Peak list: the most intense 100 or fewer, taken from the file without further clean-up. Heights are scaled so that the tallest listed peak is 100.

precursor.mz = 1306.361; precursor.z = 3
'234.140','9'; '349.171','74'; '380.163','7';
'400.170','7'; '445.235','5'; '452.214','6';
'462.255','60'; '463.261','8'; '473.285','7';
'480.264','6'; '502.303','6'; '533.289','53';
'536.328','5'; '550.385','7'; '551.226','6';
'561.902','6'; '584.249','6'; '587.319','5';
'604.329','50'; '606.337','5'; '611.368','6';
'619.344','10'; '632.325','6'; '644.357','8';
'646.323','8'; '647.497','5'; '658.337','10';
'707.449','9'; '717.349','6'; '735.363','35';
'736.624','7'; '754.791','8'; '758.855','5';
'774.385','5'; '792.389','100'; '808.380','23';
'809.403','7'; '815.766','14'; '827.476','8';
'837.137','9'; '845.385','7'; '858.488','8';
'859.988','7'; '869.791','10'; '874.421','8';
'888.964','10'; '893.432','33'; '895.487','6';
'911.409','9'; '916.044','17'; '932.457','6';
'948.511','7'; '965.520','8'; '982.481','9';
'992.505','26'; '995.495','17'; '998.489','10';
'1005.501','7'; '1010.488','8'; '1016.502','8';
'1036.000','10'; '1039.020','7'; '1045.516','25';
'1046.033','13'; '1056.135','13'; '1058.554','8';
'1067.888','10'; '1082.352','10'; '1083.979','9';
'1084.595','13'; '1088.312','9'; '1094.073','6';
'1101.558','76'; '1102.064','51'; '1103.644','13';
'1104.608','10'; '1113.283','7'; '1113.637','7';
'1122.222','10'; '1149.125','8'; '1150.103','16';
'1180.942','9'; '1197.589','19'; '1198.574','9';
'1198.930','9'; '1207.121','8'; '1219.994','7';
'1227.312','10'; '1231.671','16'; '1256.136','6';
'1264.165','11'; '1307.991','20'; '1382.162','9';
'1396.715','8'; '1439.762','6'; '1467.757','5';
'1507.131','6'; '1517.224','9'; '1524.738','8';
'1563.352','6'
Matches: {"YFSFPGELLM[+15.9949]RM[+15.9949]LQMLVLPLIISSLVTGMAALDSK": "35%", "YFSFPGELLM[+15.9949]RMLQM[+15.9949]LVLPLIISSLVTGMAALDSK": "25%", "YFSFPGELLMRM[+15.9949]LQM[+15.9949]LVLPLIISSLVTGMAALDSK": "20%", "other": "20%"}
Neutral mass: 3916.061 Da
Fragment assignments (best match): y3 349.171; b3-H2O 380.163; y4-NH3 445.235; y4 462.255; y4+i 463.261; y5 533.289; y6 604.329; y7-H2O 717.349; y7 735.363; y8-H2O 774.385; y8 792.389; b13^2 809.403; y17^2 858.488; y9 893.432; y10 992.505; b16^2 995.495; b17-H2O^2 1036.000; b18^2 1101.558; b18^2+i 1102.064; b19^2 1150.103; b27^2 1563.352

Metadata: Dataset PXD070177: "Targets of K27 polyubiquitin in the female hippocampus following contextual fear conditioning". Species of origin: Rattus norvegicus. Conditions of this sample: strain: Sprague-Dawley; material: dorsal hippocampus CA1; extract: K27 polyubiquitin immunoprecipitation; sex: female. Digestion was done with trypsin. Instrument used: Bruker Daltonics timsTOF series.